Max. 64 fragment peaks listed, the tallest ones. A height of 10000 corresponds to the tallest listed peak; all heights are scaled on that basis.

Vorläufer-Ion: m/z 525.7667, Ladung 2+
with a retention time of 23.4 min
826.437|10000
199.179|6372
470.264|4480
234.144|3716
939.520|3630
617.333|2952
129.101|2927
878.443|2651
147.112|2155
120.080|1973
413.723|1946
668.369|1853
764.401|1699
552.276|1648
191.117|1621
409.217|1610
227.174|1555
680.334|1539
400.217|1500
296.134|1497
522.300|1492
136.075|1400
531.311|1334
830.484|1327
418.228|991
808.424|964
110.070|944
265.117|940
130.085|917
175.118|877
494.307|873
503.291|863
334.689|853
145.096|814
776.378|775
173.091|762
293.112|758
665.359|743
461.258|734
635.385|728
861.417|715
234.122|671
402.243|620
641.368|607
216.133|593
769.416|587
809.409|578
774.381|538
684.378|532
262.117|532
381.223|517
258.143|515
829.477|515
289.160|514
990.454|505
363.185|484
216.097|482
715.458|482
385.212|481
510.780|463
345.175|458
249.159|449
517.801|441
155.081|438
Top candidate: ATNFNTINR
Assignment confidence: 99%
Mods: none | Source protein: TonB-dependent receptor, plug (Fjoh_0118, A5FNS1) | Taxon: Flavobacterium johnsoniae
Matched peaks:
- imm F, 120.080
- a2, 145.096
- b2-H2O, 155.081
- b2, 173.091
- y1, 175.118
- y2, 289.160
- y3, 402.243
- y4, 503.291
- y5, 617.333
- y6, 764.401
- y7-NH3, 861.417
- y7, 878.443

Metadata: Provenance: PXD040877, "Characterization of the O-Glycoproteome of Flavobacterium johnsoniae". Derived from Flavobacterium johnsoniae UW101. Conditions of this sample: strain: UW101; material: soluble fraction; extract: SDS-PAGE gel bands, trypsin digest. Digestion was done with trypsin. The experiment used Orbitrap Fusion Lumos as its mass spectrometer.